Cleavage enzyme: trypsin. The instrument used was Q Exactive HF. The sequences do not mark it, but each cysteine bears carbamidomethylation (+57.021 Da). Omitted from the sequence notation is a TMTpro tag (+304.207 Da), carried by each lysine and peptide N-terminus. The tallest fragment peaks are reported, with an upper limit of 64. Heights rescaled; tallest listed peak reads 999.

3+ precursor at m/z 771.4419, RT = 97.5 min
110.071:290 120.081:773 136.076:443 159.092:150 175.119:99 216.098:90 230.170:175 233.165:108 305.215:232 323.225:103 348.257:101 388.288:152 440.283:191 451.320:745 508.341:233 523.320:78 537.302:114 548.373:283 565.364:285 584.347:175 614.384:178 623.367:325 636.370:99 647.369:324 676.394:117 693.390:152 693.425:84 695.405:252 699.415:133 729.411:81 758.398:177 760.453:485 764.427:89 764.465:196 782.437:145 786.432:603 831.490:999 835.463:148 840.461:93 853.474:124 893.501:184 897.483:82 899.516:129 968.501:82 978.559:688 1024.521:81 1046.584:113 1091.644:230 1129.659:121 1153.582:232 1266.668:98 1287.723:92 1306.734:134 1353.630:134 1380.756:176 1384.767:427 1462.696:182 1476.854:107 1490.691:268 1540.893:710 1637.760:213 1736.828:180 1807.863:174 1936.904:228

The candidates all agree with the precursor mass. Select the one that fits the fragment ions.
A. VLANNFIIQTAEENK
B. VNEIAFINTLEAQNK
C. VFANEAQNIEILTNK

Result: B, VNEIAFINTLEAQNK.

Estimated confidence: high
Peak identities: imm. F (120.081); cleaved tag (305.215); y1+ (451.320); y2+ (565.364); b3+ (647.369); y3-NH3+ (676.394); y3+ (693.425); b4+ (760.453); y4+ (764.465); b5+ (831.490); y5+ (893.501); b6+ (978.559); b7+ (1091.644); b9+ (1306.734)